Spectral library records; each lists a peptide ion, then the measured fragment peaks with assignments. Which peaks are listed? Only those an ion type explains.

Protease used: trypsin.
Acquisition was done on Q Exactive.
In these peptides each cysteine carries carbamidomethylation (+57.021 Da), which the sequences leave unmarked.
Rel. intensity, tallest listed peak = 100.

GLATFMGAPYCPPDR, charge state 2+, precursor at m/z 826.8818
120.081/8 (F immonium);
129.066/2 (int GA);
136.076/4 (Y immonium);
143.118/11 (a2+);
145.098/3 (int AT-CO);
171.114/14 (b2+);
173.092/7 (int AT);
175.120/17 (y1+);
214.156/10 (a3+);
221.128/3 (int TF-CO);
242.151/13 (b3+);
249.124/3 (int TF);
325.188/12 (b4-H2O+);
336.140/3 (int FMG);
343.199/9 (b4+);
421.156/3 (int PYC);
452.705/3 (y7++);
467.230/4 (y4-NH3+);
472.259/9 (b5-H2O+);
484.254/31 (y4+);
603.303/8 (b6-H2O+);
644.292/9 (y5+);
660.326/3 (b7-H2O+);
731.360/8 (b8-H2O+);
904.403/100 (y7+);
975.438/21 (y8+);
1032.461/77 (y9+);
1163.504/55 (y10+);
1310.578/21 (y11+);
1411.621/4 (y12+);
1482.664/2 (y13+)
Estimated probability: 99%

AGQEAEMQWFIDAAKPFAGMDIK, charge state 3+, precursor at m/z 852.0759
186.088/24 (int GQ);
201.087/12 (int EA);
230.114/15 (int QE-CO);
257.125/39 (b3+);
258.107/16 (int QE);
260.108/17 (int MQ);
260.198/44 (y2+);
386.169/21 (b4+);
389.151/12 (int EMQ);
440.183/9 (b5-NH3+);
457.206/11 (b5+);
460.189/9 (int AEMQ);
563.290/13 (y5+);
619.255/16 (int PFAGMD);
632.328/9 (y12++);
634.327/9 (y6+);
762.413/14 (y14++);
855.442/28 (y15++);
878.448/100 (y8+);
910.959/13 (y16-NH3++);
911.463/17 (y16-NH3++ iso1);
919.470/17 (y16++);
984.995/33 (y17++);
1006.547/20 (y9+);
1049.522/21 (y18++);
1085.030/25 (y19++);
1148.619/23 (y11+);
1263.649/47 (y12+);
1376.729/34 (y13+);
1523.801/29 (y14+);
1709.862/14 (y15+)
Estimated probability: 99%